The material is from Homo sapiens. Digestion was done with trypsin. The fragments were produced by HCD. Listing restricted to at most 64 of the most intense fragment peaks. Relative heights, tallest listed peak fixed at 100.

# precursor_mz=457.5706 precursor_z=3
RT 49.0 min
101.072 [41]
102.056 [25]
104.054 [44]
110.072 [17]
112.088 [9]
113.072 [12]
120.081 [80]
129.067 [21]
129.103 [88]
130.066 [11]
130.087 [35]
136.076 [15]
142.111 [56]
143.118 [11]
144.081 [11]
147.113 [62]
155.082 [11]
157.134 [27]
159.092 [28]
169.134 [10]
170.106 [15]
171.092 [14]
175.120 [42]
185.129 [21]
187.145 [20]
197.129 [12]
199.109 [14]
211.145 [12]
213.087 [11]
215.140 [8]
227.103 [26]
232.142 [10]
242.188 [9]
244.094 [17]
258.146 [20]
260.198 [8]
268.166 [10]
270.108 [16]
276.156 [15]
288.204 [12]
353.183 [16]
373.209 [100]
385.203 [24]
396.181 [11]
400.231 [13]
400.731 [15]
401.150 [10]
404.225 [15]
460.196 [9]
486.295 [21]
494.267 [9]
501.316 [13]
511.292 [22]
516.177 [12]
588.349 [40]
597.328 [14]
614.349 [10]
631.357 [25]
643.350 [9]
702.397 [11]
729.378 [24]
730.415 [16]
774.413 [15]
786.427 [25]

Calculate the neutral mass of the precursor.
1369.690 Da; that is (m/z − 1.00728) times 3.

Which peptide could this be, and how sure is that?
1. KLPDGMDQLPEK (confident)

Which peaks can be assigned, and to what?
[(101.07, "immonium Q"), (102.06, "immonium E"), (104.05, "immonium M"), (129.10, "y1-H2O"), (130.07, "y2-NH3++"), (130.09, "y1-NH3"), (147.11, "y1"), (242.19, "b2"), (258.15, "y2-H2O"), (270.11, "internal PDG"), (276.16, "y2"), (373.21, "y3"), (401.15, "internal PDGM"), (486.30, "y4"), (494.27, "b5-NH3"), (511.29, "b5"), (516.18, "internal PDGMD"), (597.33, "y5-NH3"), (614.35, "y5"), (729.38, "y6")]

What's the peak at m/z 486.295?
The ion y4 accounts for m/z 486.295: the last 4 residues (LPEK), charge 1+.

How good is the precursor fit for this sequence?
By calculation the m/z is 457.5710, which means an error of -0.9 ppm.

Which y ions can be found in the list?
y1, y2, y3, y4, y5 and y6.

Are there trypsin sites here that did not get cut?
missed=1; after K1.